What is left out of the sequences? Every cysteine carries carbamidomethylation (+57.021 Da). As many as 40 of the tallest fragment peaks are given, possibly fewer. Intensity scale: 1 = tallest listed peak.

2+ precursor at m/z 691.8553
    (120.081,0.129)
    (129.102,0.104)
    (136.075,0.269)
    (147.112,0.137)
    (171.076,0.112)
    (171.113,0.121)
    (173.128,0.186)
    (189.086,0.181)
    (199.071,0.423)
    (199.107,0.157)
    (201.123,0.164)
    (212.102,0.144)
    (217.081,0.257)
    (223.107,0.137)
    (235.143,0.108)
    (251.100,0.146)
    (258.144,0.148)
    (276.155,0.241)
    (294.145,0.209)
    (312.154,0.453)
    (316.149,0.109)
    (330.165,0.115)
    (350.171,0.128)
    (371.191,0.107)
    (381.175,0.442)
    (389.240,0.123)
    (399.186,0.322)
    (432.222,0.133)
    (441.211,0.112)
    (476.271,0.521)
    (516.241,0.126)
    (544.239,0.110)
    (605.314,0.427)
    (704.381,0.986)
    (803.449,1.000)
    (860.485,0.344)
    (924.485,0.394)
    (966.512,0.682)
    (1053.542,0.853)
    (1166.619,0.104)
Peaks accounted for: 129.102 (y1-H2O), 136.075 (imm. Y), 147.112 (y1), 173.128 (int(SL-CO)), 189.086 (a2), 199.071 (b2-H2O), 201.123 (int(SL)), 217.081 (b2), 223.107 (int(SY-CO)), 251.100 (int(SY)), 258.144 (y2-H2O), 276.155 (y2), 312.154 (b3-H2O), 316.149 (int(VES)), 330.165 (b3), 350.171 (int(SYV)), 389.240 (y3), 399.186 (b4-H2O), 476.271 (y4), 605.314 (y5), 704.381 (y6), 803.449 (y7), 966.512 (y8), 1053.542 (y9), 1166.619 (y10)
Best candidate: ESLSYVVESIEK
Chance of being right: 0.99
Close rivals: none
Monoisotopic mass: 1381.6977 Da; Precursor error: -1.2 ppm; Backbone bonds with an ion: 10 of 11; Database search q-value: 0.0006; Precursor neutral mass: 1381.696 Da

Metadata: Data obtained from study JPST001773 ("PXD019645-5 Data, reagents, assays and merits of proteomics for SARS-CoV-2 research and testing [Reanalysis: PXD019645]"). The proteins had been digested by trypsin. Acquired on Orbitrap Fusion Lumos.